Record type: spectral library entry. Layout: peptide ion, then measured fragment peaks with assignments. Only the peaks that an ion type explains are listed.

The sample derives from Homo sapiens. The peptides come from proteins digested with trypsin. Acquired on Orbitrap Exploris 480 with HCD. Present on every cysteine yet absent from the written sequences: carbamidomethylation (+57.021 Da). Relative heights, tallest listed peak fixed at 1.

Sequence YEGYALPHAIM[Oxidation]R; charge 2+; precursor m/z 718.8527
136.08 = 0.31 = Imm-Y;
175.12 = 0.13 = y1;
265.12 = 0.29 = a2;
292.13 = 0.12 = internal GYA;
293.11 = 0.24 = b2;
350.14 = 0.18 = b3;
370.70 = 0.13 = y6^2;
421.17 = 0.18 = internal EGYA;
427.24 = 0.07 = y7^2;
435.24 = 0.08 = y3;
572.80 = 0.19 = y10^2;
584.23 = 0.10 = b5;
676.39 = 0.37 = y6-CH4SO;
686.85 = 0.19 = p-CH4SO^2;
687.36 = 0.23 = p-CH4SO^2 iso1;
740.39 = 1.00 = y6;
789.47 = 0.11 = y7-CH4SO;
853.47 = 0.23 = y7;
860.51 = 0.10 = y8-CH4SO;
924.51 = 0.26 = y8;
1080.60 = 0.12 = y10-CH4SO;
1144.59 = 0.15 = y10
Confidence in the match: almost certain